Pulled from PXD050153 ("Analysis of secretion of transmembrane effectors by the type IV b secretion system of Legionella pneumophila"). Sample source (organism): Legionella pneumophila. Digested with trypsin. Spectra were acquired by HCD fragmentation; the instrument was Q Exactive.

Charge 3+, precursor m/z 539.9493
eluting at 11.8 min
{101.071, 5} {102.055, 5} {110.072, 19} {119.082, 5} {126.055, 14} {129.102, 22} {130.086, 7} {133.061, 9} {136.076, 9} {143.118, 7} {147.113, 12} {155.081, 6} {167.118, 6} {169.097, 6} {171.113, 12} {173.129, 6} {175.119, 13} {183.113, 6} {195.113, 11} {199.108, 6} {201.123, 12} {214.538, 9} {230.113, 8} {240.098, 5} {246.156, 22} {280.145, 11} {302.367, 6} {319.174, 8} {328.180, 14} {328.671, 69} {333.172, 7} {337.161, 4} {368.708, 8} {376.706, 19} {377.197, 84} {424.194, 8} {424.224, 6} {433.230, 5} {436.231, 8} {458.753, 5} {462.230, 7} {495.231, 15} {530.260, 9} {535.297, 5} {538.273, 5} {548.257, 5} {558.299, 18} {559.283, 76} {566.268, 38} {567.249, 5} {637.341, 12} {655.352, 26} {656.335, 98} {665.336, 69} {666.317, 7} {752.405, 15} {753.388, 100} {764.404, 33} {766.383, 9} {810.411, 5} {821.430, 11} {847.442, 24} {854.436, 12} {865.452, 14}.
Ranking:
1. TQGHAAVVTPPPSQ[+0.9840]AR 98%
Chemical formula: C69H112N22O23
Monoisotopic mass: 1616.8271 Da
Explained intensity: 75%
Backbone bonds with an ion: 12 of 15
Identified fragments: 101.071 (imm. Q), 110.072 (imm. H), 143.118 (internal AV-CO), 167.118 (internal PP-CO), 171.113 (internal AV), 173.129 (internal VT-CO), 175.119 (y1), 183.113 (internal VT-H2O), 195.113 (internal PP), 199.108 (internal TP), 201.123 (internal VT), 230.113 (b2), 246.156 (y2), 280.145 (y5^2), 328.671 (y6^2), 333.172 (b7^2), 337.161 (internal GHAA), 377.197 (y7^2), 424.194 (b4), 424.224 (b9-H2O^2), 433.230 (b9^2), 462.230 (y4), 495.231 (b5), 538.273 (a6), 548.257 (b6-H2O), 559.283 (y5), 566.268 (b6), 637.341 (a7), 656.335 (y6), 665.336 (b7), 753.388 (y7), 764.404 (b8), 847.442 (b9-H2O), 854.436 (y8), 865.452 (b9)